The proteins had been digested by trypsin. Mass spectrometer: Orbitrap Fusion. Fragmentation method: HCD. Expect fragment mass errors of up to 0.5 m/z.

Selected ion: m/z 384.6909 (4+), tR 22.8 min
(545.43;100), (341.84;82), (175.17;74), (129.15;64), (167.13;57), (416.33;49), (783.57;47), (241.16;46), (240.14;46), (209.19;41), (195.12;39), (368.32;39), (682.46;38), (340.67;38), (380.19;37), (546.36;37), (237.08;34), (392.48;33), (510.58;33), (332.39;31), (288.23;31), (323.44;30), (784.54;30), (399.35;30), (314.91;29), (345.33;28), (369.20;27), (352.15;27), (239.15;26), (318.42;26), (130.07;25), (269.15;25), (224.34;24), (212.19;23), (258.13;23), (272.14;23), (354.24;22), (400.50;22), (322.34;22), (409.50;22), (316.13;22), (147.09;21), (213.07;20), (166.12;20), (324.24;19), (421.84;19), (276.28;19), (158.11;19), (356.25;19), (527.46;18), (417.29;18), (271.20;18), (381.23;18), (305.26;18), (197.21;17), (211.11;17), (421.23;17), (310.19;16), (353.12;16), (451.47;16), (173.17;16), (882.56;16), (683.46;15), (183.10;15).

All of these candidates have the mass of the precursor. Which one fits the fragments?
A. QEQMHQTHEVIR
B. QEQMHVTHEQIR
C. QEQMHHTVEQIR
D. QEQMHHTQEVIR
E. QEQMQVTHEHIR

Choice B (QEQMHVTHEQIR). Matched b and y ions by option: 7 for A, 13 for B, 10 for C, 8 for D and 7 for E.

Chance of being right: 99%
Annotated peaks: 175.17 y1 | 240.14 b2-H2O | 241.16 b2-NH3 | 258.13 b2 | 288.23 y2 | 340.67 y8 3+ | 341.84 y5 2+ | 392.48 y6 2+ | 399.35 y3-NH3 | 416.33 y3 | 417.29 y3 iso1 | 510.58 y8 2+ | 545.43 y4 | 546.36 y4 iso1 | 682.46 y5 | 683.46 y5 iso1 | 783.57 y6 | 784.54 y6 iso1 | 882.56 y7